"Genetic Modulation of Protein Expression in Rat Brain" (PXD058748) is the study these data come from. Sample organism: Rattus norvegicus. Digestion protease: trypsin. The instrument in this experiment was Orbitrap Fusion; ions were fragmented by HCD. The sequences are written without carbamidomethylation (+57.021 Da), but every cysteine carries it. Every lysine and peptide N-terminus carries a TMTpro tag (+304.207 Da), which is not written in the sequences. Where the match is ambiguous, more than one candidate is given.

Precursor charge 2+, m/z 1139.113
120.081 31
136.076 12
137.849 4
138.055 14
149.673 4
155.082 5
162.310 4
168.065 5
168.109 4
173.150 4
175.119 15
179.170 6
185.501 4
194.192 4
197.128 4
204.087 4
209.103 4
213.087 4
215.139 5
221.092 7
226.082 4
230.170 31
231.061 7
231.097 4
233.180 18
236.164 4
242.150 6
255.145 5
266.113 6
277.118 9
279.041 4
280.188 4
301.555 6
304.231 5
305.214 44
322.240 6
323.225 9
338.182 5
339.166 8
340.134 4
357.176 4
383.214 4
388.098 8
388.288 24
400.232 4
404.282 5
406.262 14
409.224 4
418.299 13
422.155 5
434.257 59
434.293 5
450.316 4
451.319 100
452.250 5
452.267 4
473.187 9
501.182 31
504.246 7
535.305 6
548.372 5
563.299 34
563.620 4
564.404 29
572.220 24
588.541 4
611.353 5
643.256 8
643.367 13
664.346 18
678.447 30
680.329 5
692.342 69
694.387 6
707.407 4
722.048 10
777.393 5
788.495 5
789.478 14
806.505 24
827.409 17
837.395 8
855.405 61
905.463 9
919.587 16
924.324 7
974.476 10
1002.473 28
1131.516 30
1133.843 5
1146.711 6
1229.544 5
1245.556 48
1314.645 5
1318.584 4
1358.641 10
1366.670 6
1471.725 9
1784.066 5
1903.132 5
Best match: EEEYFENIIQNLK
Conf.: 99%
Mods: only the fixed ones | Chemical formula: C91[13C]14H163N19[15N]4O32 | Calculated monoisotopic mass: 2276.2186 Da | Explained intensity: 62% | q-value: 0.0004 | Protein: Neprilysin (Mme, P07861) | Residues: 504-516 | Organism: Rattus norvegicus | Precursor neutral mass: 2276.211 Da
Ions assigned: 451.319 = y1; 692.342 = b3; 855.405 = b4; 434.257 = b1; 1245.556 = b7; 305.214 = intact tag; 563.299 = b2; 120.081 = immonium F; 1131.516 = b6; 678.447 = y3; 564.404 = y2; 1002.473 = b5; 806.505 = y4; 664.346 = a3; 827.409 = a4; 919.587 = y5; 789.478 = y4-NH3; 406.262 = a1; 136.076 = immonium Y; 974.476 = a5; 1358.641 = b8; 277.118 = int. FE; 1471.725 = b9; 339.166 = int. ENI-H2O; 837.395 = b4-H2O; 504.246 = int. FENI; 1146.711 = y7; 242.150 = int. IQ; 535.305 = a2; 788.495 = y4-H2O; 422.155 = int. EEY; 434.293 = y1-NH3; 357.176 = int. ENI